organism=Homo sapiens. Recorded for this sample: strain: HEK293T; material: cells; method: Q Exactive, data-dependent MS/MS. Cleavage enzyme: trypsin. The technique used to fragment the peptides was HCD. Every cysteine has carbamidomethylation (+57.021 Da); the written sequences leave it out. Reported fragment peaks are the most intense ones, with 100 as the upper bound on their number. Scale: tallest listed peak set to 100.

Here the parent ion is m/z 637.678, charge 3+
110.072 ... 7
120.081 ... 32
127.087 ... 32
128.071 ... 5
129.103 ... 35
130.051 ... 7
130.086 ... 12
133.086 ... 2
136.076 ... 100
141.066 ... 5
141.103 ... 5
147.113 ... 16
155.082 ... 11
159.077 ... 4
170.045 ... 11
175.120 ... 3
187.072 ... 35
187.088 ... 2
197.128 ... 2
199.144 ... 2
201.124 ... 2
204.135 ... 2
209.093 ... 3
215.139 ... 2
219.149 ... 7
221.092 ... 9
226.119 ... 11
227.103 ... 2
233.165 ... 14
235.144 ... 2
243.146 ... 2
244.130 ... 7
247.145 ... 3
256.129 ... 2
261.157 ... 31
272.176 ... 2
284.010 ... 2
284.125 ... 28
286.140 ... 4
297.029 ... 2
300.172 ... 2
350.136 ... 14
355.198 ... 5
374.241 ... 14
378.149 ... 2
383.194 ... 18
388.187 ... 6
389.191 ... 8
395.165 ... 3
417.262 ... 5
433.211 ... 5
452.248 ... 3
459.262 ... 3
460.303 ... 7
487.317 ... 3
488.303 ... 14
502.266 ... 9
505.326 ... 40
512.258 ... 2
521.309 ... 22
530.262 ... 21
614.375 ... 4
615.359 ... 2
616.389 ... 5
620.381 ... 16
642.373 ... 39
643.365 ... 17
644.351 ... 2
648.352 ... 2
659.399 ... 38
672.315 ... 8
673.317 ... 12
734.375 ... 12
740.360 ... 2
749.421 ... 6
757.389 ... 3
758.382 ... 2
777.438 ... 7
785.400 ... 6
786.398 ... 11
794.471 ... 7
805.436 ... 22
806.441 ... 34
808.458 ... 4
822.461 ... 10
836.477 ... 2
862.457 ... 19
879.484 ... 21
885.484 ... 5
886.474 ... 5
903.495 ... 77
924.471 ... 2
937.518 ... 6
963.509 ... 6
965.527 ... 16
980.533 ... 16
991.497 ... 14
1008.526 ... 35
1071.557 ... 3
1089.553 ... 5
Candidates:
1) [Carbamyl]-RLFAKYGEPGEVFINK | 0.55
2) RLFAK[Carbamyl]YGEPGEVFINK | 0.45
Same sequence; the site is what is uncertain.
Taxon: Homo sapiens
Neutral mass: 1910.012 Da
Fragment annotation (best match):
- y1 +K, 147.113
- y2 +N, 261.157
- y3 +I, 374.241
- y4 +F, 521.309
- y5 +V, 620.381
- y6 +E, 749.421
- y7 +G, 806.441
- y8 +P, 903.495
- y8²⁺, 452.248
- y10 +GE, 1089.553
- b5, 659.399
- b6 +Y, 822.461
- b7 +G, 879.484
- b8 +E, 1008.526
- y1-H2O, 129.103
- y1-NH3, 130.086
- y2-H2O, 243.146
- y2-NH3, 244.130
- y8-H2O, 885.484
- y8-NH3, 886.474
- y10-H2O, 1071.557
- b5-NH3, 642.373
- b6-NH3, 805.436
- b7-NH3, 862.457
- b8-NH3, 991.497
- a6, 794.471
- a8, 980.533
- internal PG-CO, 127.087
- internal PG, 155.082
- internal GE-CO, 159.077
- internal GE, 187.072
- internal EP-H2O, 209.093
- internal VF-CO, 219.149
- internal YG, 221.092
- internal EP, 227.103
- internal VF, 247.145
- internal GEP, 284.125
- internal GEV, 286.140
- internal YGE, 350.136
- internal PGEV, 383.194
- internal GEVF, 433.211
- internal PGEVF, 530.262
- immonium F, 120.081
- immonium Y, 136.076